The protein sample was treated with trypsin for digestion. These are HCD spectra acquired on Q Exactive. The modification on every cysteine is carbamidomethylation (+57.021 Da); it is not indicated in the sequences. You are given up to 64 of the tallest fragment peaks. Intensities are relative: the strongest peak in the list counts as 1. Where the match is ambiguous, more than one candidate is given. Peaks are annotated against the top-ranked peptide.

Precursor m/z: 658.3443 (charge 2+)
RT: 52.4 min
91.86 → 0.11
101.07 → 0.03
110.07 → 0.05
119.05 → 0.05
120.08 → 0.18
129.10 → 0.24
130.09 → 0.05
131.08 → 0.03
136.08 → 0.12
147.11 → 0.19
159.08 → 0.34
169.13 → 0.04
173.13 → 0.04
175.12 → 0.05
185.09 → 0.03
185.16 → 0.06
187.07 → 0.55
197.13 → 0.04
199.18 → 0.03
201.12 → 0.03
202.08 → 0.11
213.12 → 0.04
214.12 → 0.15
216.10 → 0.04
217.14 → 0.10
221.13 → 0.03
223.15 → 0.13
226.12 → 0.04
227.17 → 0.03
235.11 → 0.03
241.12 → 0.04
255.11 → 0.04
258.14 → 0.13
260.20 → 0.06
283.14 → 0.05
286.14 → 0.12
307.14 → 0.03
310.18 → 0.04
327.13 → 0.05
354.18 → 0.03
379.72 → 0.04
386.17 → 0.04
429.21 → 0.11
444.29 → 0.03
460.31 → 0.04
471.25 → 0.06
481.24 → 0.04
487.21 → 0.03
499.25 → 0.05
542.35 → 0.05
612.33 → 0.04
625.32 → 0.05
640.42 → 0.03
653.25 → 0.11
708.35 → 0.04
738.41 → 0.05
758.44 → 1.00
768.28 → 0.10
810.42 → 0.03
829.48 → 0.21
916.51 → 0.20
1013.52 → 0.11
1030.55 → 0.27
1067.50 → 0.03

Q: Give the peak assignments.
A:
129.10,y1-H2O
130.09,y1-NH3
147.11,y1
159.08,a2
173.13,int SL-CO
185.09,int PS
187.07,b2
199.18,int LL-CO
201.12,int SL
202.08,int NS
214.12,int VN
227.17,int LL
258.14,a3
260.20,y2
286.14,b3
379.72,y7²⁺
386.17,int PSNS
460.31,y4
487.21,b5
499.25,int PSNSL
612.33,int PSNSLL
758.44,y7
829.48,y8
916.51,y9
1013.52,y10-NH3
1030.55,y10

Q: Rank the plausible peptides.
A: DAVNSAPSNSLLK, 0.99

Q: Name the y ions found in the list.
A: y1, y2, y4, y7, y8, y9 and y10.

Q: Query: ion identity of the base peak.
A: Identity of m/z 758.44: y7 - the last 7 residues (PSNSLLK), charge 1+.

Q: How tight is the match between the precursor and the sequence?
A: m/z (calc) = 658.3462; error = -3.0 ppm.

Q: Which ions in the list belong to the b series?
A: b2, b3 and b5.